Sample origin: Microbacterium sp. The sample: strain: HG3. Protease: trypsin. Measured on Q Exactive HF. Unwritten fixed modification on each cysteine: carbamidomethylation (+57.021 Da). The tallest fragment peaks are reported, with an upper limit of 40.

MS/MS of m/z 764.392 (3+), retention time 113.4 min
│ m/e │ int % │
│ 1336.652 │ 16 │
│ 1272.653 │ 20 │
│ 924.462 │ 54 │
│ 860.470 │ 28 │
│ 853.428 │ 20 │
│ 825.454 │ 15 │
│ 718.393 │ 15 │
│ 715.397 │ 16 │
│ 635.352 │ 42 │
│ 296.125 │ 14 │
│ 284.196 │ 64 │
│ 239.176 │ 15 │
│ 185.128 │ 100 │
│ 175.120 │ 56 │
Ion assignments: y1+ = 175.12; y5+ = 635.35; y7+ = 853.43; y8+ = 924.46; y12+ = 1336.65; b2+ = 185.13; b3+ = 284.20; y6-CH4SO+ = 718.39; y8-CH4SO+ = 860.47; y12-CH4SO+ = 1272.65
Candidates, best first:
1) ALVVGADLTDPESVAAM[Oxidation]FEAIR, 0.90
Modified residues: oxidation on M17
Bonds covered: 7 of 21
Measured neutral mass: 2290.154 Da